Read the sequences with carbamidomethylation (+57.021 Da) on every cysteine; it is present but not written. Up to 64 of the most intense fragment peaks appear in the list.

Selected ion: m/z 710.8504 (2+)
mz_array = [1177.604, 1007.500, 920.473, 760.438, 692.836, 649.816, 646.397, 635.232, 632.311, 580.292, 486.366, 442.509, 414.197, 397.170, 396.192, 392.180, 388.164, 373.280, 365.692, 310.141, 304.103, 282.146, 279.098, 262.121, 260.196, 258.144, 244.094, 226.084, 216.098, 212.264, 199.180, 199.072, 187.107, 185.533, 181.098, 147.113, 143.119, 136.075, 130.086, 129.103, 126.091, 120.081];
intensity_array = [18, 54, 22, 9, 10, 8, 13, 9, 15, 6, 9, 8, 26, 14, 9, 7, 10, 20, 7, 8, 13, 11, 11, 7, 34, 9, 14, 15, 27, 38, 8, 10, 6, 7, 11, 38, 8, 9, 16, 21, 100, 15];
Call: NEK(+42.01)SCNCLLLK (prob. 99%)
Calculated mass: 1419.6850 Da
Cleavages seen: 9 of 10
Protein's organism: Homo sapiens
Order taken from the database: N1-E2
Matched peaks: 147.113: y1 | 260.196: y2 | 373.280: y3 | 486.366: y4 | 646.397: y5 | 760.438: y6 | 920.473: y7 | 1007.500: y8 | 1177.604: y9 | 244.094: b2 | 414.197: b3 | 129.103: y1-18 | 130.086: y1-17 | 226.084: b2-18 | 396.192: b3-18 | 397.170: b3-17 | 216.098: a2 | 258.144: internal K(+42.01)S | 388.164: internal NCL | 126.091: immonium K(ac)-17 | 143.119: immonium K(ac)

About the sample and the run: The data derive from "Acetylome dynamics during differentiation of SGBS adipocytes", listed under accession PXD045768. Derived from Homo sapiens. Sample details: strain: SGBS; material: differentiating adipocytes (cells); treatment: adipogenic differentiation; extract: acetyl-lysine immunoaffinity enriched peptides. The proteins were cleaved with trypsin. The instrument was Q Exactive HF.